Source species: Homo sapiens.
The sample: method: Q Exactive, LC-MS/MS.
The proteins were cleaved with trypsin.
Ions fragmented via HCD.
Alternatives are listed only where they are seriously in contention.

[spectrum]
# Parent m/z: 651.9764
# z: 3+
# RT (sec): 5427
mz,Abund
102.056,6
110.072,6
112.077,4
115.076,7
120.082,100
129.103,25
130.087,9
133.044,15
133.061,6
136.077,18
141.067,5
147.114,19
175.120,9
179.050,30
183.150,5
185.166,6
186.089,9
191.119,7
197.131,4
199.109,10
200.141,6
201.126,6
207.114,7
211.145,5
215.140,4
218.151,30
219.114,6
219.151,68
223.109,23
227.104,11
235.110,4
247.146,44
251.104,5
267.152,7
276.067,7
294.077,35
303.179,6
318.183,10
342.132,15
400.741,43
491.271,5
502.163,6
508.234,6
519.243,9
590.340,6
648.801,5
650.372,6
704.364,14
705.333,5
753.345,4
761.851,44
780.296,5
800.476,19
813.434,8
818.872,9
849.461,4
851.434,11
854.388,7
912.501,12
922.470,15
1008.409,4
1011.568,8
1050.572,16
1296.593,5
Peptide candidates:
1. VFANPEDC(+57.02)VAFGKGEN(+0.98)AK (99%)
Elemental formula: C85H128N22O29S
Mass error: +6.9 ppm
Explained intensity: 60%
Protein match: Microsomal glutathione S-transferase 1 (MGST1, P10620)
Position in protein: 43-60
Species: Homo sapiens
Precursor neutral mass: 1952.907 Da
Order taken from the database: V1-F2, P5-E6, D7-V9, G12-K13, G14-N16
Peak annotations: 147.114 = y1; 218.151 = y2; 519.243 = y5; 704.364 = y7; 851.434 = y8; 922.470 = y9; 1296.593 = y12; 648.801 = y12^2; 761.851 = y14^2; 818.872 = y15^2; 854.388 = y16^2; 247.146 = b2; 318.183 = b3; 129.103 = y1-H2O; 130.087 = y1-NH3; 200.141 = y2-H2O; 201.126 = y2-NH3; 219.151 = a2; 186.089 = int AN; 191.119 = int FA-CO; 199.109 = int PE-CO; 219.114 = int FA; 227.104 = int PE; 276.067 = int DC(+57.02); 342.132 = int PED; 502.163 = int PEDC(+57.02); 102.056 = imm E; 120.082 = imm F; 133.044 = imm C(cam)